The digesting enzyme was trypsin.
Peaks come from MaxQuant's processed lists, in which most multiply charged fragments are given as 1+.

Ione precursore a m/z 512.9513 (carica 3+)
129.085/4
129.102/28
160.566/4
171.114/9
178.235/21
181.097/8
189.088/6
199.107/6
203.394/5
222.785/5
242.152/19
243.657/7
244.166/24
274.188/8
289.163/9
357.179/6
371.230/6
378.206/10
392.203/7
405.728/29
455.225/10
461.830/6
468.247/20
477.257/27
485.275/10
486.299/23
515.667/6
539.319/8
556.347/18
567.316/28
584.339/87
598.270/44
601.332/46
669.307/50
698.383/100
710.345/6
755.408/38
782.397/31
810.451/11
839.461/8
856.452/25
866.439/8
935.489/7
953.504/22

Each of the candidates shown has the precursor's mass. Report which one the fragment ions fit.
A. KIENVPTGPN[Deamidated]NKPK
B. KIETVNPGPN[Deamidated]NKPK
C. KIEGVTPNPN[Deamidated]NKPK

Choice A (KIENVPTGPN[Deamidated]NKPK). A count of matched b and y ions gives 14 for A, 9 for B and 7 for C.

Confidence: 0.95
Assignments: 698.383 y6, 584.339 b5, 601.332 y5, 755.408 y7, 567.316 b5-NH3, 129.102 y1-H2O, 477.257 y9++, 856.452 y8, 244.166 y2, 486.299 y4, 953.504 y9, 468.247 b4-NH3, 556.347 a5, 485.275 b4, 455.225 internal PN[Deamidated]NK, 378.206 y7++, 171.114 internal PT-CO, 181.097 internal PT-H2O, 839.461 b8, 935.489 y9-H2O, 243.657 y4++, 357.179 internal IEN, 371.230 b3, 199.107 internal PT